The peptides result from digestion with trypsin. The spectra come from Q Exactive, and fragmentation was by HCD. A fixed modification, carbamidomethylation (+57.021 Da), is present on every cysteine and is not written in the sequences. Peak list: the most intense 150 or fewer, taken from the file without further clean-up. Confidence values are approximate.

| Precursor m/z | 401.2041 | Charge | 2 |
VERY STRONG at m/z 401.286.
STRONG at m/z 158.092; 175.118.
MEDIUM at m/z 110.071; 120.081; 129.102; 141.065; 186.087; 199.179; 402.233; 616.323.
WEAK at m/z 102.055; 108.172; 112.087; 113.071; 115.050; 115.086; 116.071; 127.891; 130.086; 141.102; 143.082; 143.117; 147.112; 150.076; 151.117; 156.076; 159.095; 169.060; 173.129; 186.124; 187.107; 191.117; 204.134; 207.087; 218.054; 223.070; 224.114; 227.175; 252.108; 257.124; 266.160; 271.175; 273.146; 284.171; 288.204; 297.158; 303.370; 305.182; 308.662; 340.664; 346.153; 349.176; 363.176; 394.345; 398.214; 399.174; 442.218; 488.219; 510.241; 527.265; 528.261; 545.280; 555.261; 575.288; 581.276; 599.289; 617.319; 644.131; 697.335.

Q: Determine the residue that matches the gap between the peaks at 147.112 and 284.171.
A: Difference 137.059, in line with histidine (H) (residue mass 137.059).

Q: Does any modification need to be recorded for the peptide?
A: The answer is no.

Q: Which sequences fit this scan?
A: NAAFNHK [0.98]

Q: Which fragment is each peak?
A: 110.071 = imm H, 120.081 = imm F, 129.102 = y1-H2O, 130.086 = y1-NH3, 147.112 = y1, 158.092 = a2, 159.095 = a2 M+1, 169.060 = b2-NH3, 186.087 = b2, 257.124 = b3, 266.160 = y2-H2O, 273.146 = y4++, 284.171 = y2, 308.662 = y5++, 398.214 = y3, 399.174 = internal FNH, 528.261 = y4-NH3, 545.280 = y4, 599.289 = y5-NH3, 616.323 = y5

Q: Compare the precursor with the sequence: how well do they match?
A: Calc. m/z 401.2037, error +0.9 ppm.

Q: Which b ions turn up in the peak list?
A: b2 and b3.

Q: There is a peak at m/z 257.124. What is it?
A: m/z: 257.124 | Ion: b3 | Description: the first 3 residues (NAA), charge 1+

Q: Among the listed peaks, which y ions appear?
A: y1, y2, y3, y4 and y5.